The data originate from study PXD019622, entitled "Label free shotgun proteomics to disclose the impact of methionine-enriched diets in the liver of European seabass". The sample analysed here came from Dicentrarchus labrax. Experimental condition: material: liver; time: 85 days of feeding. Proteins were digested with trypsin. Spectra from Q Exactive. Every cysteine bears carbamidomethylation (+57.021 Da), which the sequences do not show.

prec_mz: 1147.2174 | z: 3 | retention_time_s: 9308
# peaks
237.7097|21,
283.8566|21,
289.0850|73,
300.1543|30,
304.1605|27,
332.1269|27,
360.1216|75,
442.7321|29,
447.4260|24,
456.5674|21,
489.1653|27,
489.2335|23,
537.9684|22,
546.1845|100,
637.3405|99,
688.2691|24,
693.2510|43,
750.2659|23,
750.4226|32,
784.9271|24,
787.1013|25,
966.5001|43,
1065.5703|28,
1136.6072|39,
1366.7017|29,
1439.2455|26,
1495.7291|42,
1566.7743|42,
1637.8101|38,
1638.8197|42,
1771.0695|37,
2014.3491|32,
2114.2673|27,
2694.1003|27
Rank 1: (+42.01)-MDAEGFGELLQQAEQLAAETEAVSELPHVER 0.99
Theoretical neutral mass: 3438.6249 Da
Error: +1.6 ppm
Explained intensity: 69%
Bonds covered: 16 of 30
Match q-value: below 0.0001
Neutral mass: 3438.630 Da
Marked peaks: 304.1605 -> y2 +ER, 637.3405 -> y5 +PHV, 750.4226 -> y6 +L, 966.5001 -> y8 +SE, 1065.5703 -> y9 +V, 1136.6072 -> y10 +A, 1366.7017 -> y12 +TE, 1495.7291 -> y13 +E, 1566.7743 -> y14 +A, 1637.8101 -> y15 +A, 289.0850 -> b2 +(+42.01)-MD, 360.1216 -> b3 +A, 489.1653 -> b4 +E, 546.1845 -> b5 +G, 693.2510 -> b6 +F, 750.2659 -> b7 +G, 332.1269 -> a3, 300.1543 -> int. GEL, 1638.8197 -> y15 isotope